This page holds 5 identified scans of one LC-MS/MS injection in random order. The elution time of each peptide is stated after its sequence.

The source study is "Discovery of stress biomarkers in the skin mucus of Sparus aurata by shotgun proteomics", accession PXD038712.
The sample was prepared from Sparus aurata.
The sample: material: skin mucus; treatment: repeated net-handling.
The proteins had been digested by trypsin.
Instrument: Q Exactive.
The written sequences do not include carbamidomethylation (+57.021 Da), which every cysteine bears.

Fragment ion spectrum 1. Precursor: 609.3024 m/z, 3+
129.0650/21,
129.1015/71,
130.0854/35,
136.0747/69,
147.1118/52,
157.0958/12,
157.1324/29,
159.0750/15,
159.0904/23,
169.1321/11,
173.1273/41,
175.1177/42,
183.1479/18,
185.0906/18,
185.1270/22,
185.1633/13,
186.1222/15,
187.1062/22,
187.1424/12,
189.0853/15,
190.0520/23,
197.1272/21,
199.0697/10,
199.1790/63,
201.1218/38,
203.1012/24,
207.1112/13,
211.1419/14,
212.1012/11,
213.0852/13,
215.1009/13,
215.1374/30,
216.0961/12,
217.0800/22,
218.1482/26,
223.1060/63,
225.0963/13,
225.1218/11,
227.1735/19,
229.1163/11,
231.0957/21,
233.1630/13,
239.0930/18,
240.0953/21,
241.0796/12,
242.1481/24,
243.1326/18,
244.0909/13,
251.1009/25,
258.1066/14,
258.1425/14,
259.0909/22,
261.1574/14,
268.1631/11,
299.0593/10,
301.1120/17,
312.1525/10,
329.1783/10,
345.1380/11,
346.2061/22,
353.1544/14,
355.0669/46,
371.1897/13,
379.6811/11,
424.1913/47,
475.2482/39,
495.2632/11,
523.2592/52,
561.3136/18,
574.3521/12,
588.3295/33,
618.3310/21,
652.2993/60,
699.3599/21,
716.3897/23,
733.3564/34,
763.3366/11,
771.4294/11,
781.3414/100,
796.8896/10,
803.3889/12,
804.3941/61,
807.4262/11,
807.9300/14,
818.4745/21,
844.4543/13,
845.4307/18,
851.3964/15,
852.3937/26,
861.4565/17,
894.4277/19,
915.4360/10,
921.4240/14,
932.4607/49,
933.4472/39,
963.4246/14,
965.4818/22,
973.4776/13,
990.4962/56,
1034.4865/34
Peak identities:
  129.1015 y1-H2O
  130.0854 y1-NH3
  147.1118 y1
  201.1218 y2-NH3
  218.1482 y2
  225.0963 b2
  329.1783 y3-NH3
  345.1380 int(SEQ)
  346.2061 y3
  353.1544 b3
  371.1897 int(EQL)
  424.1913 b4
  475.2482 y4
  495.2632 a5
  523.2592 b5
  588.3295 y5
  652.2993 b6
  699.3599 y6-NH3
  716.3897 y6
  763.3366 b7-H2O
  781.3414 b7
  845.4307 y7
  894.4277 b8
  915.4360 y8-NH3
  932.4607 y8
Peptide call: HSQAVEELSEQLEQAK (firm)
tR = 84.9 min

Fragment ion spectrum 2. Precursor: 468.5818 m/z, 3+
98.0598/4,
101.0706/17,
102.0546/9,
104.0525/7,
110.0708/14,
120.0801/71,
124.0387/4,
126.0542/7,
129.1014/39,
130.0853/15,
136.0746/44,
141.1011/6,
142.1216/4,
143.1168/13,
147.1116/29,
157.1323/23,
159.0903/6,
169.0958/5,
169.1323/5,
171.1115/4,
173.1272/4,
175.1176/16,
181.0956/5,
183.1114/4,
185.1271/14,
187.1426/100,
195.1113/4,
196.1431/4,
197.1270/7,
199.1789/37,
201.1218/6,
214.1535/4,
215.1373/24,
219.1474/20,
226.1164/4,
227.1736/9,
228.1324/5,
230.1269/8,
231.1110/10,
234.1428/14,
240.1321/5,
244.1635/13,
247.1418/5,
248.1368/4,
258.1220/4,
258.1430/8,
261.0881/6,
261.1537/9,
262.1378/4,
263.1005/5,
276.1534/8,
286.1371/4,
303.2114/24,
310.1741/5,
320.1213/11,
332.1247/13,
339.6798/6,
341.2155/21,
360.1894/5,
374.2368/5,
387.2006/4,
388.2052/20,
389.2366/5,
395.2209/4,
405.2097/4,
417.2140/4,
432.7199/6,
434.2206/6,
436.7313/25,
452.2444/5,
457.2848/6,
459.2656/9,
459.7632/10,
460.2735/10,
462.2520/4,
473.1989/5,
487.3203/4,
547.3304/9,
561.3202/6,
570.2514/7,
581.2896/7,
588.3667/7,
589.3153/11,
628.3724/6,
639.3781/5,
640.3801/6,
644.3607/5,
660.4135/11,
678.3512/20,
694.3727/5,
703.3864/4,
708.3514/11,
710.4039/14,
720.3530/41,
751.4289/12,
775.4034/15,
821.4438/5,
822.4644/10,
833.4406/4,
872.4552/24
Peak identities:
  120.0801 imm. F
  136.0746 imm. Y
  175.1176 y1
  219.1474 a2
  247.1418 b2
  286.1371 int(DGI)
  303.2114 y2
  320.1213 int(FDG)
  339.6798 y5++
  388.2052 y6++
  436.7313 y7++
  473.1989 int(PPYD)
  570.2514 int(PPPYD)
  678.3512 y5
  775.4034 y6
  872.4552 y7
Peptide call: VFDGIPPPYDKR (firm)
tR = 66.8 min

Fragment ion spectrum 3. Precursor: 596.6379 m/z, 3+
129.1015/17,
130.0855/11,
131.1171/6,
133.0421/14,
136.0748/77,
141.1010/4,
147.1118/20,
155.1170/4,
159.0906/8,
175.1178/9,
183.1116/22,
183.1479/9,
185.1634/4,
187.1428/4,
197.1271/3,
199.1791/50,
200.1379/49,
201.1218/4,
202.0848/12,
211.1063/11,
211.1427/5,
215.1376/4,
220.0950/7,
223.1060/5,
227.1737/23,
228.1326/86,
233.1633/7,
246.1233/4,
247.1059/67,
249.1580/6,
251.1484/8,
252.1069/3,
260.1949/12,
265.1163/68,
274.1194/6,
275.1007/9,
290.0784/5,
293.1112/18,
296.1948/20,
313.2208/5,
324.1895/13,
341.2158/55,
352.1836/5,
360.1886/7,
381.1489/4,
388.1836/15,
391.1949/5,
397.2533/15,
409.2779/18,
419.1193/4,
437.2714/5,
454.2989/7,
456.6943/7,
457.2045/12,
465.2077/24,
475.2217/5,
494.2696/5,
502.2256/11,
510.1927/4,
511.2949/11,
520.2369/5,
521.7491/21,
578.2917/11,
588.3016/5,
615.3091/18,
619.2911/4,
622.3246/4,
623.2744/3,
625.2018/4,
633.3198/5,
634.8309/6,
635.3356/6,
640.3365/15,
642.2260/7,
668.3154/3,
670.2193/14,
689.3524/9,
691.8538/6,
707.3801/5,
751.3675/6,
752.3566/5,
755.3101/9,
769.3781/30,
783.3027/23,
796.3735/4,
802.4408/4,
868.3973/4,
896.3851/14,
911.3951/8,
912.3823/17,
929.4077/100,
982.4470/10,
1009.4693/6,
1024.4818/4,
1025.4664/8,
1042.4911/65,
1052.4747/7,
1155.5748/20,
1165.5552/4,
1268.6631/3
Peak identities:
  129.1015 y1-H2O
  130.0855 y1-NH3
  133.0421 imm. C(cam)
  136.0748 imm. Y
  147.1118 y1
  199.1791 int(LL-CO)
  200.1379 int(LN-CO)
  227.1737 int(LL)
  228.1326 int(LN)
  246.1233 int(IC-CO)
  251.1484 int(HL)
  252.1069 int(NH)
  260.1949 y2
  265.1163 a2
  274.1194 int(IC)
  275.1007 b2-H2O
  290.0784 int(CE)
  293.1112 b2
  341.2158 int(LNL)
  381.1489 int(ENH)
  388.1836 b3-H2O
  391.1949 int(YLN)
  397.2533 y3
  419.1193 int(CEE)
  454.2989 int(LNLL)
  456.6943 y7-NH3++
  465.2077 y7++
  494.2696 y4-NH3
  502.2256 b4-H2O
  510.1927 int(EENH)
  511.2949 y4
  520.2369 b4
  521.7491 y8++
  578.2917 y9++
  615.3091 b5-H2O
  622.3246 y5-H2O
  633.3198 b5
  634.8309 y10++
  635.3356 y10++ isotope
  640.3365 y5
  691.8538 y11++
  751.3675 y6-H2O
  752.3566 y6-NH3
  769.3781 y6
  911.3951 y7-H2O
  912.3823 y7-NH3
  929.4077 y7
  1024.4818 y8-H2O
  1025.4664 y8-NH3
  1042.4911 y8
  1155.5748 y9
  1268.6631 y10
Peptide call: EYLNLLICEENHLK (firm)
tR = 118.5 min

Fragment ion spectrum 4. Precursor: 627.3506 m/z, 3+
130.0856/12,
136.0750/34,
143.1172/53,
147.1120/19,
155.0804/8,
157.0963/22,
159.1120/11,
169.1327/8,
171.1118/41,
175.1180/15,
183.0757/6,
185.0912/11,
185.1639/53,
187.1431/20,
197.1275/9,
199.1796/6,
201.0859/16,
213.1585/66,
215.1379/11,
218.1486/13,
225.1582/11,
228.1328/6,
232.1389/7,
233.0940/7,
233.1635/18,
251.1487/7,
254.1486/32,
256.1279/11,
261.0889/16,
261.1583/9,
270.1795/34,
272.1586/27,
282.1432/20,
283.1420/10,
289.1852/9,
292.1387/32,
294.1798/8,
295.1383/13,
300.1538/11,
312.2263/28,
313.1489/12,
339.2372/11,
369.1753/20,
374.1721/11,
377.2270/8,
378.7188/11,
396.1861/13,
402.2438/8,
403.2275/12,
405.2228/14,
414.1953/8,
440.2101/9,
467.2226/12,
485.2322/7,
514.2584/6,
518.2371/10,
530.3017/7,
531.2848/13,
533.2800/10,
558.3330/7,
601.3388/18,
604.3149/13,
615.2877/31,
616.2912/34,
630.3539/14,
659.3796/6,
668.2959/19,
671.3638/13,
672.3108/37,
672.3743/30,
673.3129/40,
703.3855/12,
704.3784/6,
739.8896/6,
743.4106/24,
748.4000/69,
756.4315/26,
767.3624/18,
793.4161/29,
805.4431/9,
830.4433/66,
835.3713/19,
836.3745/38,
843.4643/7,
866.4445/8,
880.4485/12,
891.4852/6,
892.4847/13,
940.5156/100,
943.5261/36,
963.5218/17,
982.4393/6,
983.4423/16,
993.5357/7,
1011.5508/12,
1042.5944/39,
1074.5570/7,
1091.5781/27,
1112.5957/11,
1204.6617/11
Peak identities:
  130.0856 y1-NH3
  136.0750 imm. Y
  143.1172 a2
  147.1120 y1
  171.1118 b2
  218.1486 y2
  254.1486 b3-H2O
  272.1586 b3
  289.1852 y3
  292.1387 int(PGH)
  403.2275 y4
  405.2228 int(LPGH)
  514.2584 y5-NH3
  531.2848 y5
  533.2800 int(PGHIQ)
  604.3149 int(PGHIQA)
  630.3539 y6
  671.3638 y12++
  739.8896 y14-NH3++
  748.4000 y14++
  793.4161 y7
  892.4847 y8
  940.5156 precursor++
  963.5218 y9
  1074.5570 y10-NH3
  1091.5781 y10
  1204.6617 y11
Peptide call: VATLPGHIQAVYVQNAAK (firm)
Another precursor seems to contribute: GVLFYGPPGCGK, 2+, precursor 626.31. Ions: b2 157.0963, b3 270.1795, y5 518.2371, y6 615.2877, y7 672.3108, y8 835.3713, y9 982.4393
tR = 85.7 min

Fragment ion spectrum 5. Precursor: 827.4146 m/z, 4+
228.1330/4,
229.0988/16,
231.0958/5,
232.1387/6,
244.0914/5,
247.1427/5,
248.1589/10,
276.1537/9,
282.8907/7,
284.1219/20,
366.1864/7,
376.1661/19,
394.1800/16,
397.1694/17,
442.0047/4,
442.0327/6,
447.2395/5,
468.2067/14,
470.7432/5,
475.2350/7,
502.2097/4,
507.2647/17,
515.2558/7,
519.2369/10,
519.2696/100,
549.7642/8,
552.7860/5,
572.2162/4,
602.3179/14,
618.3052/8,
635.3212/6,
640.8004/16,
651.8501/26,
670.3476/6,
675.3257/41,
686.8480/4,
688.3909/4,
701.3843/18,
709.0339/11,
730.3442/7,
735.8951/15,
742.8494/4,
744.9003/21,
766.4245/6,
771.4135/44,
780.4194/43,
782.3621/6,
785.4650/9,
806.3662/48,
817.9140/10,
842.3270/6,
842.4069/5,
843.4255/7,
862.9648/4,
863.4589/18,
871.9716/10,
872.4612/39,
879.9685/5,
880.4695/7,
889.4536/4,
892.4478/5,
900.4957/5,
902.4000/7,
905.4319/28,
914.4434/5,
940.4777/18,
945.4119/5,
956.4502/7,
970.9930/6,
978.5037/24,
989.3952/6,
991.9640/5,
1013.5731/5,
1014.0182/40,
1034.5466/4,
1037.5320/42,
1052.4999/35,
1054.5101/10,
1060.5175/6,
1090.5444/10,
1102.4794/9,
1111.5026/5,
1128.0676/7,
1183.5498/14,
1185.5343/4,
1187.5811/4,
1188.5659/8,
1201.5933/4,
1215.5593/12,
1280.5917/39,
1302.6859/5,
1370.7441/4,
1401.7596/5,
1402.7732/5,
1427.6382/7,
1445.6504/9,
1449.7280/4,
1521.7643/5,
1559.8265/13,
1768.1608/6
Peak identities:
  229.0988 int(PM)
  244.0914 int(NE)
  247.1427 int(FV)
  276.1537 y2
  284.1219 int(PDA)
  366.1864 a4
  376.1661 b4-H2O
  394.1800 b4
  397.1694 int(PSPD)
  468.2067 int(PSPDA)
  475.2350 int(PMFV)
  502.2097 y4-NH3
  507.2647 b5
  519.2369 y4
  552.7860 b11++
  602.3179 b12++
  618.3052 y5
  635.3212 b6
  640.8004 y11++
  651.8501 b13++
  675.3257 y6
  701.3843 b14++
  735.8951 b15-H2O++
  744.9003 b15++
  771.4135 b16-H2O++
  780.4194 b16++
  782.3621 y14++
  806.3662 y7
  863.4589 b18-H2O++
  872.4612 b18++
  905.4319 y8
  978.5037 b20++
  1014.0182 b21++
  1052.4999 y9
  1128.0676 b23++
  1183.5498 y10
  1201.5933 b24++
  1280.5917 y11
  1302.6859 b13
  1401.7596 b14
  1402.7732 b14 isotope
  1559.8265 b16
Peptide call: ANAHIQGGAQRVVVSAPSPDAPMFVMGVNEEK (firm)
tR = 118.0 min